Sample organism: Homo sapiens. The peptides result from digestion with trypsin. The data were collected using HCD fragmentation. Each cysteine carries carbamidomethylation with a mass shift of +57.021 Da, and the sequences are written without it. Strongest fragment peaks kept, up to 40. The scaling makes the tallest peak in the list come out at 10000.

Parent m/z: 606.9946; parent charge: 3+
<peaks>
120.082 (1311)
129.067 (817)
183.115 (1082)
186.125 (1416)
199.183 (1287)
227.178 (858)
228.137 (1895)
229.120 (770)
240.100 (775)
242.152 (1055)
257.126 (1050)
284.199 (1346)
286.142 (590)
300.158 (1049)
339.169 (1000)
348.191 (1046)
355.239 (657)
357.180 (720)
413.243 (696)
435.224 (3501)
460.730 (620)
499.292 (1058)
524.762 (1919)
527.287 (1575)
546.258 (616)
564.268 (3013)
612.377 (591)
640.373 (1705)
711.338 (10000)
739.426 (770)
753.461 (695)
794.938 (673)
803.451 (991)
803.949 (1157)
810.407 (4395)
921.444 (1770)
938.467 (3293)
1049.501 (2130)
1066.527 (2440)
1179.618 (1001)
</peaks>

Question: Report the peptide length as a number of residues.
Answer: It contains 18 residues.

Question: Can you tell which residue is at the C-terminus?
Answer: That is lysine (K).

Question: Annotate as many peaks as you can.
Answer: 348.191 (y4) | 435.224 (y5) | 564.268 (y6) | 711.338 (y7) | 810.407 (y8) | 938.467 (y9) | 1066.527 (y10) | 1179.618 (y11) | 129.067 (b2) | 228.137 (b3) | 357.180 (b4) | 527.287 (b6) | 640.373 (b7) | 753.461 (b8) | 546.258 (y6-H2O) | 921.444 (y9-NH3) | 460.730 (y9-H2O 2+) | 1049.501 (y10-NH3) | 524.762 (y10-H2O 2+) | 339.169 (b4-H2O) | 499.292 (a6) | 612.377 (a7) | 199.183 (int. IL-CO) | 227.178 (int. IL) | 229.120 (int. VE) | 242.152 (int. IQ) | 257.126 (int. QQ) | 284.199 (int. GIL) | 286.142 (int. VEG) | 300.158 (int. AVE) | 355.239 (int. LIQ) | 413.243 (int. EGIL) | 120.082 (imm F)

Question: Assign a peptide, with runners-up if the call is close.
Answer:
1. GAVEGILIQQVFESGGSK, probability 99%

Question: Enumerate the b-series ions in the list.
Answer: b2, b3, b4, b6, b7 and b8.

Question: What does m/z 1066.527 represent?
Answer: At m/z 1066.527 the ion is y10, which denotes the last 10 residues (QQVFESGGSK), charge 1+.

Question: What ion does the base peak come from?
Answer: m/z 711.338 is y7: the last 7 residues (FESGGSK), charge 1+.

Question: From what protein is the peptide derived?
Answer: Autoimmune regulator (AIRE, O43918), residues 204 to 221.